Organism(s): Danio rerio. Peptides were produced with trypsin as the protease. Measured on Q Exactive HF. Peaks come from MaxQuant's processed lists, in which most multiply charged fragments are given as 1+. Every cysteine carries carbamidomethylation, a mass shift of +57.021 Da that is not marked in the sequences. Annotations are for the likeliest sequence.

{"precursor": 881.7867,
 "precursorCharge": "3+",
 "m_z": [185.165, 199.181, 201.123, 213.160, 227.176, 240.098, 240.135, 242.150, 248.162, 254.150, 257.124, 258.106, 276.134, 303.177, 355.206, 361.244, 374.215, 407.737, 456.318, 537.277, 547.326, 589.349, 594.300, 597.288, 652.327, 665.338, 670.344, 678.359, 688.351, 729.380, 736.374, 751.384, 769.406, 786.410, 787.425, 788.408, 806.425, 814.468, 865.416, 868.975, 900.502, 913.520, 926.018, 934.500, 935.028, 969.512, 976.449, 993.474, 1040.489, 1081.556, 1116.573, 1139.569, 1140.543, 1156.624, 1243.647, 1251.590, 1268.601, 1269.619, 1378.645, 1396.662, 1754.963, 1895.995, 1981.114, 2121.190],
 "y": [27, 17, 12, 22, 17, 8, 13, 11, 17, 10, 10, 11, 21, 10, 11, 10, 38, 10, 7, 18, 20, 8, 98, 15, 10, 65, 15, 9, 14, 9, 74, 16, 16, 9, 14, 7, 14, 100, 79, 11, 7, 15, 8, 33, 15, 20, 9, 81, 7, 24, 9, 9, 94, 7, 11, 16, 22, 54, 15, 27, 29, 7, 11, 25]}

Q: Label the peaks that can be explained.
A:
303.18: y_2 +QR
374.22: y_3 +A
537.28: y_4 +Y
594.30: y_5 +G
665.34: y_6 +A
736.37: y_7 +A
865.42: y_8 +E
993.47: y_9 +Q
1140.54: y_10 +F
1268.60: y_11 +Q
1396.66: y_12 +Q
213.16: b_2 +VL
688.35: b_7
787.43: b_8 +V
900.50: b_9 +L
976.45: y_9-17
1378.65: y_12-18
670.34: b_7-18
769.41: b_8-18
185.17: a_2
201.12: LS internal
240.10: QE-18 internal
242.15: LQ internal
257.12: QQ internal
258.11: QE internal
276.13: QF internal

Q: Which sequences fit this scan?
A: VLSTASEVLSFLQQFQEAAGYAQR
Estimated probability: 99%

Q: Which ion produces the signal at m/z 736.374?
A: Identity of m/z 736.374: y_7 - the last 7 residues (AAGYAQR), charge 1+.

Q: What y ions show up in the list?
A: y2, y3, y4, y5, y6, y7, y8, y9, y10, y11 and y12.

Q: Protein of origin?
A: [histone H3]-lysine(4) N-trimethyltransferase (smyd1a, A0A8M1PGA4), residues 356 to 379.